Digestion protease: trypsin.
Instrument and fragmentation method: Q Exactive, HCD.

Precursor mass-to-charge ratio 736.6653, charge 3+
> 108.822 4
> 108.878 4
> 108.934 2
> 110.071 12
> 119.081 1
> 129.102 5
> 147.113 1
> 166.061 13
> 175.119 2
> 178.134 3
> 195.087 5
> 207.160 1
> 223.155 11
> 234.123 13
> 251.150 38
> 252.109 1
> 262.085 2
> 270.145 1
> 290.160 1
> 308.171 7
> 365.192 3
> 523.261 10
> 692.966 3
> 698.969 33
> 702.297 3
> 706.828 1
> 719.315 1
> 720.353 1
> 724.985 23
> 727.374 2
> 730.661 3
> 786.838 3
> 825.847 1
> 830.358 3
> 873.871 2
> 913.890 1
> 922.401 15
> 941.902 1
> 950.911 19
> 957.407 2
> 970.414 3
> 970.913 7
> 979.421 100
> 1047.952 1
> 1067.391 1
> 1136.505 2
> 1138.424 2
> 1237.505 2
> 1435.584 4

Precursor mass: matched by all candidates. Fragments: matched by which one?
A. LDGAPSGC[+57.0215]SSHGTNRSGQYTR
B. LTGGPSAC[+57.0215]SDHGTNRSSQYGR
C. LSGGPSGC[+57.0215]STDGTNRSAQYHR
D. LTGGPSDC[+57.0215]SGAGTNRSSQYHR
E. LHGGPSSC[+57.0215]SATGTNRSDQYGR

E, peptide LHGGPSSC[+57.0215]SATGTNRSDQYGR.

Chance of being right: 99%
Interpreted peaks: 979.421 (y19(2+)), 251.150 (b2), 698.969 (y20(3+)), 950.911 (y18(2+)), 922.401 (y17(2+)), 110.071 (immonium H), 223.155 (a2), 523.261 (y4), 970.913 (y19-NH3(2+)), 308.171 (b3), 195.087 (internal-HG), 365.192 (b4), 970.414 (y19-H2O(2+)), 786.838 (y14(2+)), 830.358 (y15(2+)), 730.661 (precursor-H2O(3+)), 873.871 (y16(2+)), 1136.505 (y10-NH3), 175.119 (y1), 252.109 (internal-HGG), 941.902 (y18-H2O(2+)), 1047.952 (y20(2+)), 913.890 (y17-NH3(2+)), 706.828 (y13(2+)), 290.160 (b3-H2O)